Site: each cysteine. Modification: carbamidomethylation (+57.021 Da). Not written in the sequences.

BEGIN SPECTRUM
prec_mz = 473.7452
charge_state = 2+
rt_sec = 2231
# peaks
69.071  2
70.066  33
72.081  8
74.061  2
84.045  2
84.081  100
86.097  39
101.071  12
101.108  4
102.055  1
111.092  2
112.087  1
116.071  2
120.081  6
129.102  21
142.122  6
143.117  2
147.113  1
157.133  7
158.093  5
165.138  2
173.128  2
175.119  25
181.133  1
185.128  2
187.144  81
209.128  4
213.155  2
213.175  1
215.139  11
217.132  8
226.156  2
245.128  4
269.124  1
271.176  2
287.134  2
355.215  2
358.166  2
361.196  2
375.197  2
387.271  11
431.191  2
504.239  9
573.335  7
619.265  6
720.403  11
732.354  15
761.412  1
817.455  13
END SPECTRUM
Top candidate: TIIDEAER
Reliability: 0.98
Mods: none
Precursor error: -0.9 ppm
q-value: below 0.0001
Residues the ladder does not order: T1-I2, A6-E7
Annotated peaks: a2+ (187.14); immonium L/I (86.10); y1+ (175.12); y6+ (732.35); b2+ (215.14); y4+ (504.24); y5+ (619.27); y1-NH3+ (158.09); y2-NH3+ (287.13); a1+ (74.06); immonium E-H2O (84.05); y3+ (375.20); y3-NH3+ (358.17); immonium R-NH3 (112.09); immonium E (102.06)
Another precursor seems to contribute: KPFADVIR (2+, m/z 473.28): b2+ (226.16); y3+ (387.27); y5+ (573.34); y6+ (720.40); y7+ (817.46)

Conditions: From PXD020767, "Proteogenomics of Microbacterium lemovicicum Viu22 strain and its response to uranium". Source organism: Microbacterium sp. LEw-1055. Sample details: strain: Viu22. Protein cleavage by trypsin. MS instrument: Q Exactive HF.